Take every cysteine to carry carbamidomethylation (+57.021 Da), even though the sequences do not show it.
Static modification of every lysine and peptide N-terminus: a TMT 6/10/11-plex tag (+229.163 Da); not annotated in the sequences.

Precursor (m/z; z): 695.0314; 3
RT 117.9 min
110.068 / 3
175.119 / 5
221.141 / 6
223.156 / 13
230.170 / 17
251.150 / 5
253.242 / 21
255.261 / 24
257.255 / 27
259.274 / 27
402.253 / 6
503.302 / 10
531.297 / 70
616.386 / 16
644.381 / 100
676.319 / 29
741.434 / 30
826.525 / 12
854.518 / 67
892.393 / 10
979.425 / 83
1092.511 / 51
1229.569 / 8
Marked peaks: 175.119 y1 +R; 676.319 y5; 892.393 y7 +TD; 979.425 y8 +S; 1092.511 y9 +I; 1229.569 y10 +H; 402.253 b2 +AT; 531.297 b3 +E; 644.381 b4 +I; 741.434 b5 +P; 854.518 b6 +L; 503.302 a3; 616.386 a4; 826.525 a6; 223.156 internal LH-CO; 251.150 internal LH; 230.170 cleaved tag
Proposed sequence: ATEIPLHISTDNLNCR
Assignment confidence: 99%
Could also be: none found
Modified residues: only the fixed ones
Elemental formula: C85[13C]4H148N25[15N]O29S
Calculated mass: 2082.0731 Da
Precursor mass error: -0.3 ppm
Intensity explained: 83%
Bond coverage: 10 of 15
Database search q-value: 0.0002
Protein: Tektin (MGAL_10B089700, A0A8B6FPY5)
Species: Mytilus galloprovincialis
Precursor neutral mass: 2082.072 Da

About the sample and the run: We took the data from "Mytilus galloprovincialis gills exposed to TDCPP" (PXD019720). Species sampled: Mytilus galloprovincialis. The sample: run type: fraction series; material: gills; mixed conditions: control, solvent control (acetone) and TDCPP 10 µg/L at 7 and 28 days; extract: high pH reversed-phase peptide fraction; fraction: fraction 7. Protein digestion was performed with trypsin. Spectra from LTQ Orbitrap Elite.